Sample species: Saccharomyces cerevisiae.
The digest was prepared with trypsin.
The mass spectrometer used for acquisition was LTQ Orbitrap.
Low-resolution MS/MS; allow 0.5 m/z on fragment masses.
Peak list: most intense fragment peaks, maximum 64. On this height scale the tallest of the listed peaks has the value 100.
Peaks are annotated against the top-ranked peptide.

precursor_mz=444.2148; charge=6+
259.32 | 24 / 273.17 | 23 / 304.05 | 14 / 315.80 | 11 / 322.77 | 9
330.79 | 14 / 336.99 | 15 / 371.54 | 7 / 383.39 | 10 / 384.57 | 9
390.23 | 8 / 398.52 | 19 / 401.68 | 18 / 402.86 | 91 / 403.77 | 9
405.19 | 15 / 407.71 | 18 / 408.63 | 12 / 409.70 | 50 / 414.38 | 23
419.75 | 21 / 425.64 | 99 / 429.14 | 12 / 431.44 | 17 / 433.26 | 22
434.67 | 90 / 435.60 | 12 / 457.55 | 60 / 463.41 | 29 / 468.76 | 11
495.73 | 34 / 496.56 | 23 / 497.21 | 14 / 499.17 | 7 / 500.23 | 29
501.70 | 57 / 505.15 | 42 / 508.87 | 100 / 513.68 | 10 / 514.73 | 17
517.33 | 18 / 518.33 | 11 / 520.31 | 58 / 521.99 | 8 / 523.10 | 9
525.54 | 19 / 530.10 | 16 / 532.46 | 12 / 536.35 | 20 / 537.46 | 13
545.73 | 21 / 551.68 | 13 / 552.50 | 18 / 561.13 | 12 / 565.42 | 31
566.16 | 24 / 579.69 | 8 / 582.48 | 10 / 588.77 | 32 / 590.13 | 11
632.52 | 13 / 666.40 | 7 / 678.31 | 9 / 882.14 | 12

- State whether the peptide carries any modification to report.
  The answer is no.

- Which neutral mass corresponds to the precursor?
  That works out to 2659.245 Da: (m/z − 1.00728) × 6.

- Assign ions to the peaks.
  b5++ 273.17; y2 304.05; b6++ 330.79; b4-H2O 390.23; b12+++ 457.55; b9++ 495.73; y4-H2O 499.17; y4-NH3 or b13+++ 500.23; y4 517.33; y12+++ 520.31; b10++ 552.50; b15++ 882.14

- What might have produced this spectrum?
  GPRPHDSENIHEQHQMHLNVER - very strong, 99%